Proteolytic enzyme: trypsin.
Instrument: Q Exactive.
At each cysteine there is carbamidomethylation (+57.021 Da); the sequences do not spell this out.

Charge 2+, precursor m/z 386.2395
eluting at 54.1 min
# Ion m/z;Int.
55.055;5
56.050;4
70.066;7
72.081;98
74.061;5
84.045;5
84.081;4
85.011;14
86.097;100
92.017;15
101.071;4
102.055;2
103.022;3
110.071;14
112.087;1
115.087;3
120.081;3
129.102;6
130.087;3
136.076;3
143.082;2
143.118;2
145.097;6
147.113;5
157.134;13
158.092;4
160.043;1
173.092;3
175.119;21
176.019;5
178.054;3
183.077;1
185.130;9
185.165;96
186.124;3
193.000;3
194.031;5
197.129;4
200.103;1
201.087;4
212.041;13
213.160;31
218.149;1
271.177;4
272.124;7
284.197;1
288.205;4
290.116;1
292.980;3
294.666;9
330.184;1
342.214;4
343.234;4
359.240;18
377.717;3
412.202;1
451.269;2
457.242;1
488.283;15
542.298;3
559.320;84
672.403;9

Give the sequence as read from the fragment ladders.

At charge 2+, a precursor m/z of 386.2395 gives a neutral mass of 770.464 Da.

Start at 19.018 (water plus a proton) and follow the y series from the C-terminus:
y1 175.119: +156.101 = R
y2 288.205: +113.086 = L/I
y3 359.240: +71.035 = A
y4 488.283: +129.043 = E
y5 559.320: +71.037 = A
y6 672.403: +113.083 = L/I
Final y -> MH+: 99.07 = V

b ions, from the N-terminus, starting at a proton (1.007):
b2 213.160: +212.153 = possibly L/I + V (order not shown)
b3 284.197: +71.037 = A

Match: VLAEALR, calculated mass 770.465 Da. Note that the steps do not separate L from I.

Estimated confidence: 0.99
Explained peaks:
72.081	imm(V)
84.045	imm(E-18)
86.097	imm(L/I)
102.055	imm(E)
112.087	imm(R-17)
157.134	int LA-28
158.092	y1-17
173.092	int AE-28
175.119	y1
183.077	int AE-18
185.130	int LA
185.165	a2
201.087	int AE
213.160	b2
271.177	y2-17
272.124	int AEA
284.197	b3
288.205	y2
342.214	y3-17
359.240	y3
488.283	y4
542.298	y5-17
559.320	y5
672.403	y6